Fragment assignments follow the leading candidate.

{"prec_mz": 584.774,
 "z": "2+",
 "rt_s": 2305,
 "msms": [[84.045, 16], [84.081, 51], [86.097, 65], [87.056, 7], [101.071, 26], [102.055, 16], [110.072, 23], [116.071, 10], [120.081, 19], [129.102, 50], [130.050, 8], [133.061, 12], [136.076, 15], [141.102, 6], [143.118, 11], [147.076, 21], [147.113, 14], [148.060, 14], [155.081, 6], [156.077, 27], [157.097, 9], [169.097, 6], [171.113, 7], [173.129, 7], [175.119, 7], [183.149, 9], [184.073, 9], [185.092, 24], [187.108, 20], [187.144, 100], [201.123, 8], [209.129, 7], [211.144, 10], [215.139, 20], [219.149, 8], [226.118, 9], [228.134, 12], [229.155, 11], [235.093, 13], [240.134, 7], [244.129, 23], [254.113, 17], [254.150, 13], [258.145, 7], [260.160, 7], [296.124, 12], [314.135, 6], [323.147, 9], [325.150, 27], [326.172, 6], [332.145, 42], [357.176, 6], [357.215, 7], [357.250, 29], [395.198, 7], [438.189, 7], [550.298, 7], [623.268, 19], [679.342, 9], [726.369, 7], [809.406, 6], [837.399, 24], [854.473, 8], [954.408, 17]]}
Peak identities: {"y1": 148.060, "y2": 235.093, "y3": 332.145, "y8": 954.408, "b2": 215.139, "b7": 837.399, "y1-H2O": 130.050, "y3-H2O": 314.135, "a2": 187.144, "a7": 809.406, "internal HGQ": 323.147, "internal NWH": 438.189, "immonium E-H2O": 84.045, "immonium L/I": 86.097, "immonium N": 87.056, "immonium Q": 101.071, "immonium E": 102.055, "immonium H": 110.072}
Top hit: TINWHGQPSE, probability 60%

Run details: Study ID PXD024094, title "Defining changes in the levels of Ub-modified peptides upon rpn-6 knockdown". This sample is of Caenorhabditis elegans origin. Sample conditions: material: whole worms; genotype: wild type; time: day 5 of adulthood; extract: diGly (K-ε-GG) peptide enrichment; treatment: vector RNAi (control). Digested with trypsin. Mass spectrometer Q Exactive HF, fragmentation HCD.